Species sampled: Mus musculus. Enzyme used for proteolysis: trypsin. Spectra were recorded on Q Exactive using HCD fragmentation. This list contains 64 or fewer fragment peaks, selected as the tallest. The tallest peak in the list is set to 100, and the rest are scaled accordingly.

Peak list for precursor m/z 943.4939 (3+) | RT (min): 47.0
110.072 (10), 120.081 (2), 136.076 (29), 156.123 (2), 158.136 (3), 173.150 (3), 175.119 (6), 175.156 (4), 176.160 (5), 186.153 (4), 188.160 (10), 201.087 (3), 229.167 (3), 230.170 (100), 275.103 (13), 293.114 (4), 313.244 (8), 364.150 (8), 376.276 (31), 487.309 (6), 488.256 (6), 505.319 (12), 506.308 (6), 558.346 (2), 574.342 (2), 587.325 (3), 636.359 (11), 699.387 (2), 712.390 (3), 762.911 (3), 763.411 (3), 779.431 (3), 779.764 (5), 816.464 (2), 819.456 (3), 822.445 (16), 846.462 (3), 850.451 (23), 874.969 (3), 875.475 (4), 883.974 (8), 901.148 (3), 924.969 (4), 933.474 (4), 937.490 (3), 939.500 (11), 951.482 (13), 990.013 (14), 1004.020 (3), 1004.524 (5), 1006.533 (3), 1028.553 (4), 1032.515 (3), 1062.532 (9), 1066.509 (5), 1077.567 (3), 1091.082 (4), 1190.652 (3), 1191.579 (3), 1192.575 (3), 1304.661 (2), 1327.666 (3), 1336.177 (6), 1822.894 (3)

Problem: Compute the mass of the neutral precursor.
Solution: By the relation M = (m/z − 1.00728) × 3, M is 2827.460 Da.

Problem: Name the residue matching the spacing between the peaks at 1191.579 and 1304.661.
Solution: The residue mass of leucine or isoleucine (L/I) is 113.084, which matches the gap of 113.082.

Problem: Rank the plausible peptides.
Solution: [+42.0106]-SYAEK[+229.1629]PDEITK[+229.1629]DEWMEK[+229.1629]
Probability correct: 0.99

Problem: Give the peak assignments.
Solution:
| m/z | ion |
|---|---|
| 136.076 | Imm-Y |
| 201.087 | int(AE) |
| 230.170 | tag ion |
| 275.103 | b2-H2O |
| 293.114 | b2 |
| 364.150 | b3 |
| 376.276 | y1 |
| 487.309 | y2-H2O |
| 505.319 | y2 |
| 558.346 | int(AEK[+229.1629]) |
| 574.342 | int(TK[+229.1629]D) |
| 636.359 | y3 |
| 699.387 | int(EK[+229.1629]PD) |
| 712.390 | y7++ |
| 762.911 | y8++ |
| 763.411 | y8++ isotope |
| 819.456 | y9++ |
| 822.445 | y4 |
| 850.451 | b5 |
| 874.969 | y10-H2O++ |
| 875.475 | y10-H2O++ isotope |
| 883.974 | y10++ |
| 933.474 | y5-H2O |
| 937.490 | prec-H2O+++ |
| 939.500 | b12++ |
| 951.482 | y5 |
| 990.013 | y12++ |
| 1004.020 | b13++ |
| 1004.524 | b13++ isotope |
| 1062.532 | b7 |
| 1066.509 | y6 |
| 1191.579 | b8 |
| 1192.575 | b8 isotope |
| 1304.661 | b9 |

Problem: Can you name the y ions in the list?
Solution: y1, y2, y3, y4, y5, y6, y7, y8, y9, y10 and y12.